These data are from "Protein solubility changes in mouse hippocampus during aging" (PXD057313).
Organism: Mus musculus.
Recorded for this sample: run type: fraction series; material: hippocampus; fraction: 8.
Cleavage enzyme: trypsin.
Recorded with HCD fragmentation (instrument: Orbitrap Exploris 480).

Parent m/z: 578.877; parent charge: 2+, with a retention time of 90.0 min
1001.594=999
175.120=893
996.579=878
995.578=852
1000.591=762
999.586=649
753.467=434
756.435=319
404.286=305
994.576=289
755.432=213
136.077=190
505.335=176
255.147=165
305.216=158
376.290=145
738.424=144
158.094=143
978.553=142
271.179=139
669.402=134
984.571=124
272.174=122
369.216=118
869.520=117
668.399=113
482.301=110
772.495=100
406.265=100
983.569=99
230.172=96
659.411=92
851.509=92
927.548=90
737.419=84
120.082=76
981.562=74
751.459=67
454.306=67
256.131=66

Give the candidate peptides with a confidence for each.
[TMTpro]-VPGTLLPR, 99%

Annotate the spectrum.
m/z 158.094: y1-NH3
m/z 175.120: y1
m/z 255.147: y2-NH3
m/z 256.131: int(PGT)
m/z 272.174: y2
m/z 305.216: whole tag
m/z 369.216: int(PGTL)
m/z 376.290: a1
m/z 404.286: b1
m/z 482.301: int(PGTLL)
m/z 659.411: b4
m/z 753.467: y7
m/z 772.495: b5

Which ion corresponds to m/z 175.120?
The signal at m/z 175.120 corresponds to y1, namely the last residue (R), charge 1+.

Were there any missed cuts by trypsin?
No missed cleavages.

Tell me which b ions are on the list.
b1, b4 and b5.

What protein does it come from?
Axin interactor, dorsalization-associated protein (Aida, Q8C4Q6), residues 151 to 158.